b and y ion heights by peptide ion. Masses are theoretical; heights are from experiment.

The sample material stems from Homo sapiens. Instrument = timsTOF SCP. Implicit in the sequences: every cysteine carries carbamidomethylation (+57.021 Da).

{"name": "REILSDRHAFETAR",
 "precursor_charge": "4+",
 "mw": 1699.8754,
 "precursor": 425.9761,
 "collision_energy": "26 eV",
 "masses": [286.151, 347.204, 399.235, 435.743, 476.246, 494.260, 504.273, 512.319, 539.791, 551.773, 595.289, 599.351, 613.325, 623.315, 694.352, 708.373, 714.378, 870.479],
 "heights": [0.865, 0.475, 0.688, 1.000, 0.638, 0.766, 0.766, 0.440, 0.780, 0.142, 0.291, 0.532, 0.887, 0.489, 0.163, 0.787, 0.135, 0.376],
 "annotation": ["b2", "y3", "b3", "b7^2", "y4", "y8^2", "b8^2", "b4", "b9^2", "y9^2", "y10^2", "b5", "b10^2", "y5", "y6", "y12^2", "b6", "b7"]}

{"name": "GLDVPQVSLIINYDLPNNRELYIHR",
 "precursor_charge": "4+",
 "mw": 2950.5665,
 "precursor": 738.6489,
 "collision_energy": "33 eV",
 "masses": [286.140, 385.208, 709.388, 770.405, 908.958, 1022.042, 1078.584, 1171.634],
 "heights": [0.465, 0.737, 0.456, 0.614, 0.904, 1.000, 0.834, 0.737],
 "annotation": ["b3", "b4", "b7", "y12^2", "y14^2", "y16^2", "y17^2", "y19^2"]}

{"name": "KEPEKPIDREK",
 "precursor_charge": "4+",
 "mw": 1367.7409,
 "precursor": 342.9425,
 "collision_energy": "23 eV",
 "masses": [355.198, 379.214, 432.257, 469.253, 484.240, 547.283, 660.367, 757.420],
 "heights": [0.817, 0.739, 0.591, 0.810, 0.578, 1.000, 0.605, 0.732],
 "annotation": ["b3", "y6^2", "y3", "b8^2", "b4", "y4", "y5", "y6"]}